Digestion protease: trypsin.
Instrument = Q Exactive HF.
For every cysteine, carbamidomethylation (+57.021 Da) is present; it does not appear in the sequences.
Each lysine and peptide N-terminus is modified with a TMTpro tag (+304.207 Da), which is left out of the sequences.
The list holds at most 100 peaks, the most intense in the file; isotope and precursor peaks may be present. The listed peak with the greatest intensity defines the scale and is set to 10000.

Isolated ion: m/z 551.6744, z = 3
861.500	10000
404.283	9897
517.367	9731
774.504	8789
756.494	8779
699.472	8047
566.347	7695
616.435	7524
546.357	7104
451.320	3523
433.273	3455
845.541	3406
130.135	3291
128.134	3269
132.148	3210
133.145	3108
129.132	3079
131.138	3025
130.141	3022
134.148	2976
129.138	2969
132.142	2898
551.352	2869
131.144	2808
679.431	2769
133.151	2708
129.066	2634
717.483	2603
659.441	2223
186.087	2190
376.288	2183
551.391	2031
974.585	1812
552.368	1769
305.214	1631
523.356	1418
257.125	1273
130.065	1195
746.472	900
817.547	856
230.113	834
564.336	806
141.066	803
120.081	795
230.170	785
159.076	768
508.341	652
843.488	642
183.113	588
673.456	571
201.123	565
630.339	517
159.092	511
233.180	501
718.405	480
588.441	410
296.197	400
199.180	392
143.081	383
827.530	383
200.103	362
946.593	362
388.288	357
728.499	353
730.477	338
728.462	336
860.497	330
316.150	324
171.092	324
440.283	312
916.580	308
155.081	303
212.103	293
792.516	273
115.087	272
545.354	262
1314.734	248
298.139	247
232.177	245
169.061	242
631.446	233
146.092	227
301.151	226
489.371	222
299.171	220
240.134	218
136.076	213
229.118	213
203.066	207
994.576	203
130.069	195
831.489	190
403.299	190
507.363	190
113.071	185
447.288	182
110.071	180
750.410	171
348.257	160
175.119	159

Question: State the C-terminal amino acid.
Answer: K = lysine.

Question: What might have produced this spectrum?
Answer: QLLSDLIDK
Certainty: 0.99

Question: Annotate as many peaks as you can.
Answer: y(1) +K = 451.320, y(2) +D = 566.347, y(3) +I = 679.431, y(4) +L = 792.516, y(6) +SD = 994.576, b(1) +Q = 433.273, b(2) +L = 546.357, b(3) +L = 659.441, b(4) +S = 746.472, b(5) +D = 861.500, b(6) +L = 974.585, y(4)-H2O = 774.504, b(4)-H2O = 728.462, b(5)-H2O = 843.488, a(3) = 631.446, a(6) = 946.593, int. LSD-H2O = 298.139, int. LSD = 316.150, tag ion = 305.214, reporter = 128.134, reporter = 129.132, reporter = 129.138, reporter = 130.135, reporter = 130.141, reporter = 131.138, reporter = 131.144, reporter = 132.142, reporter = 132.148, reporter = 133.145, reporter = 133.151, reporter = 134.148